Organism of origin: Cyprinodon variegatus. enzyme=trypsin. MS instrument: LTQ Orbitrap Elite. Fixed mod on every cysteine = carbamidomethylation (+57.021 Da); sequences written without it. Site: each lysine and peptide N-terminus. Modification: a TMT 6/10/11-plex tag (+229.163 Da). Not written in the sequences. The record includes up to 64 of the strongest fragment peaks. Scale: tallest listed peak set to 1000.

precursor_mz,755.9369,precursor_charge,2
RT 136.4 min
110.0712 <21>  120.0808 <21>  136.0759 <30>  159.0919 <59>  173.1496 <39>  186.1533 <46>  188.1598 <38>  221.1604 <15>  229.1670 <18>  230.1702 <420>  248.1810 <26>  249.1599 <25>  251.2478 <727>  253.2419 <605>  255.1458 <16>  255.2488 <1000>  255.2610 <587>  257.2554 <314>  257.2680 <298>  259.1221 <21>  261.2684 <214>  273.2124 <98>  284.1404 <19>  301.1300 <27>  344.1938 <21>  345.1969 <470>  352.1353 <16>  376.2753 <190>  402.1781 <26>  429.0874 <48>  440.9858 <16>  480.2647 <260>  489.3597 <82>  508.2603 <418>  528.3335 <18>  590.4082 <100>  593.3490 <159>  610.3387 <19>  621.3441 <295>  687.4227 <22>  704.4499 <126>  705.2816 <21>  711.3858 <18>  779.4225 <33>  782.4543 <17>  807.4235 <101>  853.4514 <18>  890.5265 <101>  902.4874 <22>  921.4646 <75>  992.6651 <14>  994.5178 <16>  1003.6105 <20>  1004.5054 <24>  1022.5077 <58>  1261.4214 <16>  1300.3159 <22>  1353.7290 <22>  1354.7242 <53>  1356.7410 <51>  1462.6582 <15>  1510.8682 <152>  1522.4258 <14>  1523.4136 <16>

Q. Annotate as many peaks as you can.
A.
| m/z | ion |
|---|---|
| 376.2753 | y1 +K |
| 489.3597 | y2 +L |
| 590.4082 | y3 +T |
| 704.4499 | y4 +N |
| 890.5265 | y5 +W |
| 1003.6105 | y6 +I |
| 345.1969 | b1 +D |
| 508.2603 | b2 +Y |
| 621.3441 | b3 +I |
| 807.4235 | b4 +W |
| 921.4646 | b5 +N |
| 1022.5077 | b6 +T |
| 687.4227 | y4-NH3 |
| 1004.5054 | b6-H2O |
| 480.2647 | a2 |
| 593.3490 | a3 |
| 994.5178 | a6 |
| 1510.8682 | precursor |
| 402.1781 | int. WNT |
| 136.0759 | imm. Y |
| 159.0919 | imm. W |
| 230.1702 | tag ion |

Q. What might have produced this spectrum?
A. DYIWNTLK
Probability: 0.99
Also possible: none

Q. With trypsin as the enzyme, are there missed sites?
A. Count: 0.

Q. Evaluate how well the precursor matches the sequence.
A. Calculated m/z 755.9371 implies an error of -0.3 ppm.

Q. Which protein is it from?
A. Citrate synthase (A0A3Q2GG68), residues 333 to 340.